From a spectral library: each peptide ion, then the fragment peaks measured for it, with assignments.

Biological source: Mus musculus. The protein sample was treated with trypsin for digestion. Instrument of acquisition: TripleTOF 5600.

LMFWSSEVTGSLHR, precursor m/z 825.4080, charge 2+
    120.084 (I=12) (imm F)
    173.129 (I=12)
    217.139 (I=52) (a2+)
    245.136 (I=55) (b2+)
    251.122 (I=13)
    261.125 (I=14)
    306.163 (I=12)
    312.185 (I=13)
    334.161 (I=15)
    347.178 (I=18)
    374.194 (I=14) (b3-H2O+)
    392.201 (I=22) (b3+)
    550.289 (I=18) (a4+)
    569.319 (I=36) (y5+)
    578.291 (I=18) (b4+)
    665.308 (I=13) (b5+)
    670.346 (I=39)
    670.367 (I=33) (y6+)
    670.392 (I=16)
    703.365 (I=24)
    769.412 (I=18)
    769.447 (I=46)
    819.679 (I=18)
    823.235 (I=18)
    897.463 (I=12)
    898.461 (I=30) (y8+)
    953.222 (I=16)
    964.458 (I=12)
    985.470 (I=52)
    985.504 (I=49) (y9+)
    986.487 (I=16)
    1054.545 (I=22) (y10-H2O+)
    1072.528 (I=107) (y10+)
    1072.555 (I=73)
    1072.584 (I=30)
    1073.605 (I=13)
    1173.587 (I=12)
    1203.938 (I=12)
    1258.585 (I=30)
    1258.622 (I=34) (y11+)
    1258.628 (I=21)
    1258.653 (I=27)
    1259.609 (I=33)
    1405.667 (I=42)
    1405.692 (I=51) (y12+)
    1406.744 (I=12)
    1631.783 (I=30)
    1644.383 (I=29)
    1649.812 (I=999) (parent+)
    2477.140 (I=16)
How sure: 99%